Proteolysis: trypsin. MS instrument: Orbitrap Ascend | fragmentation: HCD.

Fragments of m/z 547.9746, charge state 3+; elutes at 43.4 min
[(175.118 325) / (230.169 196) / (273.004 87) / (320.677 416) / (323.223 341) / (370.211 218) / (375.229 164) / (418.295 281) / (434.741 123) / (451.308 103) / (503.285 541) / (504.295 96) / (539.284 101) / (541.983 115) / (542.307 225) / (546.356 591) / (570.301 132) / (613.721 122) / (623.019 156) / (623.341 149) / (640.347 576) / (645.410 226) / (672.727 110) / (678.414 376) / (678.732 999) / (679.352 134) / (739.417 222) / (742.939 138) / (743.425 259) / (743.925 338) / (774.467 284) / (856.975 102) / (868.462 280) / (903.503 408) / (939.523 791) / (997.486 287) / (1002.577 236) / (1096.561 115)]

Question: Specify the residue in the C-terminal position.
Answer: It is arginine (R).

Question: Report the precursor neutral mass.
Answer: 1640.902 Da, found by subtracting 1.00728 from the m/z and multiplying the difference by 3.

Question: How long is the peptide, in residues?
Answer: 11 residues long.

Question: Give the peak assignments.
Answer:
b2 546.356
y5 640.347
y4 503.285
y5^2 320.677
b5 903.503
y1 175.118
y8 997.486
b4 774.467
b1 418.295
y7 868.462
b6 1002.577
b3 645.410
p-NH3^3 542.307
y6 739.417
y6^2 370.211
y3 375.229
y7^2 434.741
p-H2O^3 541.983
y9 1096.561

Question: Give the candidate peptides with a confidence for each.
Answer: [TMTpro]-LQVEEVHQLSR
Assignment confidence: 99%

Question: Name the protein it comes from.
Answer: Diablo IAP-binding mitochondrial protein (DIABLO, Q9NR28, Homo sapiens), residues 192 to 202.

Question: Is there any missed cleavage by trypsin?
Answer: No site was missed.

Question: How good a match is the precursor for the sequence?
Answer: The deviation from the calculated m/z of 547.9796 is -9.2 ppm.

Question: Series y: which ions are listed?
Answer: y1, y3, y4, y5, y6, y7, y8 and y9.